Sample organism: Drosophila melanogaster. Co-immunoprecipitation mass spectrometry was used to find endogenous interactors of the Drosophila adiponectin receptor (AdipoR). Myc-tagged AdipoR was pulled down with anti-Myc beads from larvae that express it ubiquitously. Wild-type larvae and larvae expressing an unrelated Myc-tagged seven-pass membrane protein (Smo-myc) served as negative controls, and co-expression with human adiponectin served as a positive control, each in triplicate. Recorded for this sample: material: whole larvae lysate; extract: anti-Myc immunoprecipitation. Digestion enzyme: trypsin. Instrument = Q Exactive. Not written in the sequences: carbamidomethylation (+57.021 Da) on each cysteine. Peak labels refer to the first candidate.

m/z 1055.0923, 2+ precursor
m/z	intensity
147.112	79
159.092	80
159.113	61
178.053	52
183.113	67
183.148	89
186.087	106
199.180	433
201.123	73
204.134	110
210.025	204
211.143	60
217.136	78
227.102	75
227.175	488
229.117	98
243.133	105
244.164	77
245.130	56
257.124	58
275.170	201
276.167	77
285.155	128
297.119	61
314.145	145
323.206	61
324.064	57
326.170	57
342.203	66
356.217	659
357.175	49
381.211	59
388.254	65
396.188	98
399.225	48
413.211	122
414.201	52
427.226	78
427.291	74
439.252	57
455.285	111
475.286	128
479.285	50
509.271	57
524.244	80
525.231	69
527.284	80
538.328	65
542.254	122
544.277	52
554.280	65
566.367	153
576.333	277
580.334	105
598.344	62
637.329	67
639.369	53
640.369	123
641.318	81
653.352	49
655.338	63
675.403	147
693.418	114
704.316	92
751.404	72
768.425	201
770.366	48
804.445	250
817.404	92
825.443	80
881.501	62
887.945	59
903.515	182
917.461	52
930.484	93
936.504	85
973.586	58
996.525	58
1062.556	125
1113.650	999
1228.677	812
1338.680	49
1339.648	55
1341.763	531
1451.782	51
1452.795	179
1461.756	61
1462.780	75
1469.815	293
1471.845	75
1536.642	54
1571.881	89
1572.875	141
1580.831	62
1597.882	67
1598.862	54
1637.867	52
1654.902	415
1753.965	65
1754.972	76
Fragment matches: 147.112: y1 +K, 204.134: y2 +G, 275.170: y3 +A, 388.254: y4 +L, 475.286: y5 +S, 576.333: y6 +T, 675.403: y7 +V, 804.445: y8 +E, 903.515: y9 +V, 1113.650: y11 +PI, 1228.677: y12 +D, 1341.763: y13 +I, 1469.815: y14 +Q, 1597.882: y15 +Q, 1654.902: y16 +G, 1753.965: y17 +V, 227.175: b2 +LI, 356.217: b3 +E, 455.285: b4 +V, 640.369: b6 +GQ, 768.425: b7 +Q, 881.501: b8 +I, 996.525: b9 +D, 1452.795: y14-NH3, 1637.867: y16-NH3, 751.404: b7-NH3, 199.180: a2, 427.291: a4, 183.113: internal-VT-H2O, 183.148: internal-PI-CO, 186.087: internal-GQ, 201.123: internal-VT, 211.143: internal-PI, 229.117: internal-EV, 243.133: internal-IE, 257.124: internal-QQ, 285.155: internal-VGQ, 314.145: internal-GQQ, 326.170: internal-IDP, 342.203: internal-IEV, 357.175: internal-QID, 399.225: internal-IEVG, 413.211: internal-VGQQ, 427.226: internal-GQQI, 439.252: internal-IDPI, 639.369: internal-PIVEVT, 1754.972: y17 isotope
Putative peptide: LIEVGQQIDPIVEVTSLAGK
Certainty: 99%
Not ruled out: none close
PTMs: none
Intensity explained: 68%
Bonds covered: 17 of 19
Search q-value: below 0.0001
From protein: Protein 4.1 homolog (cora, Q9V8R9)
Protein positions: 985-1004